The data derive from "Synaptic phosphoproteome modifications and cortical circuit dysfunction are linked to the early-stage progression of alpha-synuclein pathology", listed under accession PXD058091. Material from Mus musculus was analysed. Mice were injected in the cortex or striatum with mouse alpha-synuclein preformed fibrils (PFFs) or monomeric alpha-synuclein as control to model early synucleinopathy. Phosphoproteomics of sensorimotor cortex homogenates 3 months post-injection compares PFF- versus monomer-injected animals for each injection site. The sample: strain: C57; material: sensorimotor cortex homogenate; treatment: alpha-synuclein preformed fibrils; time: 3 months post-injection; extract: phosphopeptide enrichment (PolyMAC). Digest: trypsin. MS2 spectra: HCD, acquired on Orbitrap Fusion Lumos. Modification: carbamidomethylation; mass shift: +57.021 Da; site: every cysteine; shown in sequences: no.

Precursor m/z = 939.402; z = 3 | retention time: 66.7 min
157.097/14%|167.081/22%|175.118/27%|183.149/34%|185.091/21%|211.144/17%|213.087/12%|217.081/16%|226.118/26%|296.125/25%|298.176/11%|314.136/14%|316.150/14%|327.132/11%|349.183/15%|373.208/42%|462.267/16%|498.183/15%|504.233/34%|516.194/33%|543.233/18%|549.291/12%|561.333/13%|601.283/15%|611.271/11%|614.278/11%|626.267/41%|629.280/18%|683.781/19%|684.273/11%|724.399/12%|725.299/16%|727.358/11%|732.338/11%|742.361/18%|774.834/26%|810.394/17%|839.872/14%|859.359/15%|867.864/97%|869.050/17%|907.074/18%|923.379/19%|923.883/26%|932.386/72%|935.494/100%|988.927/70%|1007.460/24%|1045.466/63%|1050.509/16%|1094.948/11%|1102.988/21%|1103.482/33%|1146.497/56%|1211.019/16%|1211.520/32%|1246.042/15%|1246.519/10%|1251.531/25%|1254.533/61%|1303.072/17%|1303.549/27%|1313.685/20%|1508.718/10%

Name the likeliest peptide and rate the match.
LPSESDLLEGEVT[Phospho]DEDEEAEMSRR (confident)

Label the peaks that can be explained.
867.864 = y15-H3PO4²⁺; 932.386 = y16-H3PO4²⁺; 988.927 = y17-H3PO4²⁺; 1045.466 = y18-H3PO4²⁺; 1254.533 = y22-H3PO4²⁺; 1146.497 = y20-H3PO4²⁺; 626.267 = y10²⁺; 183.149 = a2; 504.233 = y8²⁺; 516.194 = int. PSESD; 1103.482 = y19-H3PO4²⁺+i; 1211.520 = y21-H3PO4²⁺+i; 175.118 = y1; 774.834 = y13-H3PO4²⁺; 296.125 = int. PSE-H2O; 1251.531 = y10; 1007.460 = y8; 167.081 = int. PS-H2O; 185.091 = int. PS; 1102.988 = y19-H3PO4²⁺; 683.781 = y11²⁺; 742.361 = b7; 629.280 = b6; 211.144 = b2; 1303.072 = y23-H3PO4²⁺; 217.081 = int. SE; 725.299 = y12-H3PO4²⁺; 1211.019 = y21-H3PO4²⁺; 601.283 = a6; 314.136 = int. PSE; 157.097 = int. PS-CO; 316.150 = int. SDL; 549.291 = y4; 732.338 = y6-NH3; 611.271 = b6-H2O; 298.176 = b3
Probably mixed in: HGGYQPSDEHKTDLNPDNLQGGDDLDPNYVLSSR (4+, m/z 939.19): 349.183 = y3; 462.267 = y4; 543.233 = b5; 561.333 = y5; 724.399 = y6; 935.494 = y8